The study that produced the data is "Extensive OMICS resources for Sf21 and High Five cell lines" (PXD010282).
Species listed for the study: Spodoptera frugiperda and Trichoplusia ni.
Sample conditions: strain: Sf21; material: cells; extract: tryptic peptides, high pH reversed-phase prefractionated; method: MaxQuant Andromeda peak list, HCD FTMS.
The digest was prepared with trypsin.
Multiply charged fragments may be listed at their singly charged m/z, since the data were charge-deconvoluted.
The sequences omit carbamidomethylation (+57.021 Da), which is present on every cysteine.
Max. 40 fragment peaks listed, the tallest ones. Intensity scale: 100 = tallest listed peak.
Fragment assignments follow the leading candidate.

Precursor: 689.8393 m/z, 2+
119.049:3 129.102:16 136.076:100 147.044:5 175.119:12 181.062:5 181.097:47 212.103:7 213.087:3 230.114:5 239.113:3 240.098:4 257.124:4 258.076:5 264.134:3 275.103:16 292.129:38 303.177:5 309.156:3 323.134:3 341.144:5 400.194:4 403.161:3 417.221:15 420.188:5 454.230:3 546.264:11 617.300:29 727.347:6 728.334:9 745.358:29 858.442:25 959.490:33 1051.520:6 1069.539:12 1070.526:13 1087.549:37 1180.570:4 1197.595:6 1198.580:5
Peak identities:
m/z 175.119: y1
m/z 303.177: y2
m/z 417.221: y3
m/z 546.264: y4
m/z 617.300: y5
m/z 309.156: y5++
m/z 745.358: y6
m/z 858.442: y7
m/z 959.490: y8
m/z 1087.549: y9
m/z 292.129: b2
m/z 420.188: b3
m/z 400.194: y3-NH3
m/z 727.347: y6-H2O
m/z 728.334: y6-NH3
m/z 1069.539: y9-H2O
m/z 1070.526: y9-NH3
m/z 1197.595: y10-H2O
m/z 1198.580: y10-NH3
m/z 275.103: b2-NH3
m/z 403.161: b3-NH3
m/z 264.134: a2
m/z 212.103: internal QT-H2O
m/z 230.114: internal QT
m/z 257.124: internal QQ
m/z 136.076: Y immonium
Candidate: YQQTLQAENQR (confident, 99%)
PTMs: none; Elemental formula: C57H91N19O21; Theoretical neutral mass: 1377.6637 Da; Explained intensity: 80%; Cleavages seen: 9 of 10; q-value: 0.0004; Neutral mass: 1377.664 Da; Stretches of unproven order: Y1-Q2